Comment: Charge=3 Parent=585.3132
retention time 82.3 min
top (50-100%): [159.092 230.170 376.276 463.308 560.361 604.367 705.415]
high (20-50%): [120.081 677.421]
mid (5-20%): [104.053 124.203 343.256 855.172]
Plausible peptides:
* [TMT6plex]-IFNTWMGDPSK[TMT6plex] [secure, 99%]
Formula: C75[13C]8H126N16[15N]2O21S
Precursor mass error: -5.5 ppm
Share of listed intensity explained: 95%
Bond coverage: 6 of 10
Source protein: 4-aminobutyrate aminotransferase, mitochondrial isoform X1 (abat, A0AC58IH31)
Protein's organism: Danio rerio
Observed mass: 1752.918 Da
Stretches of unproven order: F2-N3, W5-D8
Fragment matches:
  104.05 Imm-M
  120.08 Imm-F
  159.09 Imm-W
  230.17 whole tag
  343.26 b1
  376.28 y1
  463.31 y2
  560.36 y3
  604.37 b3
  677.42 a4
  705.42 b4

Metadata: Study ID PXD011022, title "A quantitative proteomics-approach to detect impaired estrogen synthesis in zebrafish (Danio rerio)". The sample comes from Danio rerio. The sample: material: liver; time: 21 days exposure. The sample was digested using trypsin. Analysis was carried out on Q Exactive.